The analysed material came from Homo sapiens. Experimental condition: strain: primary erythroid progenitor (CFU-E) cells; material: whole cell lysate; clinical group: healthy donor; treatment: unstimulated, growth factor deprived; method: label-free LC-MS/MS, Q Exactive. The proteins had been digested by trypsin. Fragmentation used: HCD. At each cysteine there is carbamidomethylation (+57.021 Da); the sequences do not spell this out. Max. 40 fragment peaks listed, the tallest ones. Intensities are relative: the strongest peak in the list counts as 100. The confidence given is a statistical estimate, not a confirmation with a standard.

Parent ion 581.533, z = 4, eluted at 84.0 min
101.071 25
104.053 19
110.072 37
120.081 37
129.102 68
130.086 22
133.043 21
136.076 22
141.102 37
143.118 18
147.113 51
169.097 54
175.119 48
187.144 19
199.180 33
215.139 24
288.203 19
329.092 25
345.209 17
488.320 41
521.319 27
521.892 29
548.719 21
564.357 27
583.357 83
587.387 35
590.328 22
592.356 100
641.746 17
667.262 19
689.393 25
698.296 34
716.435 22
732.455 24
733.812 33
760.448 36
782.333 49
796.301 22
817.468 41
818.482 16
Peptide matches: {"RPLPGAPAPALADYHECTACR": "high"}
Modifications: only the fixed ones
Share of listed intensity explained: 44%
Bonds covered: 11 of 20
Source protein: Zinc finger protein ZFPM1 (ZFPM1, Q8IX07)
Protein positions: 803-823
Protein's organism: Homo sapiens
Neutral mass: 2322.103 Da
Residues the ladder does not order: R1-G5, A12-D13, Y14-H15, C17-C20
Ions assigned: 175.119 -> y1 +R, 667.262 -> y5, 796.301 -> y6 +E, 548.719 -> y8^2 +YH, 641.746 -> y10^2 +AD, 698.296 -> y11^2 +L, 733.812 -> y12^2 +A, 782.333 -> y13^2 +P, 521.892 -> y13^3, 521.319 -> b5, 592.356 -> b6 +A, 345.209 -> b7^2 +P, 760.448 -> b8 +A, 564.357 -> a6, 732.455 -> a8, 110.072 -> Imm-H, 133.043 -> Imm-C(cam), 136.076 -> Imm-Y